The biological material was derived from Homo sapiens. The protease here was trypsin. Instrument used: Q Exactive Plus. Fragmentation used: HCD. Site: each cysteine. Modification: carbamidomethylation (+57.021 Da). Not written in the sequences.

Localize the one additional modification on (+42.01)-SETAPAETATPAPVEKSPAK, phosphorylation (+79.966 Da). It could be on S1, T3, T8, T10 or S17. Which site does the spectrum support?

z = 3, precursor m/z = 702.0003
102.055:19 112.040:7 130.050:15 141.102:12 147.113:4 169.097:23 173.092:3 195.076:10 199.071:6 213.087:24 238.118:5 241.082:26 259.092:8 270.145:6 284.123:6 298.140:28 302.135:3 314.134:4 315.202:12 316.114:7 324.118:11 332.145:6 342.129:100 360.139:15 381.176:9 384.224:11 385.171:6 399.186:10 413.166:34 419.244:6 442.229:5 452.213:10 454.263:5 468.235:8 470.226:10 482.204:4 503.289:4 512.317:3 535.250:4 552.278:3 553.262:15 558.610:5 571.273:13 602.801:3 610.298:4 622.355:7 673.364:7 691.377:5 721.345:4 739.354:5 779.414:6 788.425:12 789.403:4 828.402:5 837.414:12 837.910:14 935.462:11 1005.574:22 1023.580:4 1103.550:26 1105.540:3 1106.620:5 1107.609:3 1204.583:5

S17 accounts for y8^2 at 468.235, y8 at 935.462 and y10 at 1103.550, which T10 cannot do. Judged by y8^2 at 468.235, y8 at 935.462 and y10 at 1103.550, the fit is to S17 and not to T8. The fragment evidence, b3 at 360.139, y16^2 at 837.414 and y10 at 1103.550, agrees with S17 but not with T3. It is on S17, making the peptide (+42.01)-SETAPAETATPAPVEKS(+79.97)PAK.

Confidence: 99%
What each peak is: 342.129 = b3-H2O | 413.166 = b4-H2O | 298.140 = int PAE | 1103.550 = y10 | 241.082 = b2-H2O | 169.097 = int AP | 1005.574 = y10-H3PO4 | 102.055 = a1 | 130.050 = b1 | 360.139 = b3 | 837.910 = y16^2 13C | 571.273 = int PAETAT | 837.414 = y16^2 | 315.202 = y3 | 141.102 = int AP-CO | 788.425 = y16-H3PO4^2 | 384.224 = y4-H3PO4 | 935.462 = y8 | 470.226 = int PAETA | 399.186 = int ETAP | 468.235 = y8^2 | 259.092 = b2 | 622.355 = int PAPVEK | 419.244 = y8-H3PO4^2 | 332.145 = a3 | 284.123 = int ETA-H2O | 270.145 = int TAP | 1106.620 = y11-H3PO4 | 828.402 = y16-H2O^2 | 1204.583 = y11 | 454.263 = int PVEK | 610.298 = y5 | 147.113 = y1 | 482.204 = y4 | 503.289 = y10-H3PO4^2 | 173.092 = int TA | 602.801 = y11^2 | 552.278 = y10^2 | 512.317 = y5-H3PO4 | 302.135 = int ETA